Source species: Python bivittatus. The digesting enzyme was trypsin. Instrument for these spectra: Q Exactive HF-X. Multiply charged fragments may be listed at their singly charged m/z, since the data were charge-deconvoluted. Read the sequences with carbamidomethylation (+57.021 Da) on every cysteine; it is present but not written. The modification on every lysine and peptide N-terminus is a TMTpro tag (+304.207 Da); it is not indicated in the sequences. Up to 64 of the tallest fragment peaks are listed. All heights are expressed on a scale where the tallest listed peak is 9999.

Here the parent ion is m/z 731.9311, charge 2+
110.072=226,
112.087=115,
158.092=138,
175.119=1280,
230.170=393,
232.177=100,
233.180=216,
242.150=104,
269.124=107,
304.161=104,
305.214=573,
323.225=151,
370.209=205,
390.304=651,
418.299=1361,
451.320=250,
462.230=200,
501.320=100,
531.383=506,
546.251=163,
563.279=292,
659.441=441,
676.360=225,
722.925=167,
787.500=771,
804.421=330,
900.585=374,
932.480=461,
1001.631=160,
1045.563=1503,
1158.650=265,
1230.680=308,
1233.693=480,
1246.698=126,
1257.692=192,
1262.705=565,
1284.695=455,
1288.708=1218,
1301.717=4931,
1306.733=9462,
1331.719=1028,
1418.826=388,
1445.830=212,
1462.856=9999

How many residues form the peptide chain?
Residues: 10.

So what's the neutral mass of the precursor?
1461.848 Da [(m/z − 1.00728) × 2].

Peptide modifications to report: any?
No reportable modification.

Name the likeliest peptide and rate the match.
- ILQQITGTER [0.99]

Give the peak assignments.
y1: 175.119
y2: 304.161
y4: 462.230
y5: 563.279
y6: 676.360
y7: 804.421
y8: 932.480
y9: 1045.563
b1: 418.299
b2: 531.383
b3: 659.441
b4: 787.500
b5: 900.585
b6: 1001.631
y1-NH3: 158.092
y5-NH3: 546.251
a1: 390.304
p-H2O++: 722.925
p: 1462.856
int. LQQ: 370.209
immonium R-NH3: 112.087
cleaved tag: 305.214

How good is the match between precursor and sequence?
Referenced to the computed m/z of 731.9311, the error is 0.0 ppm.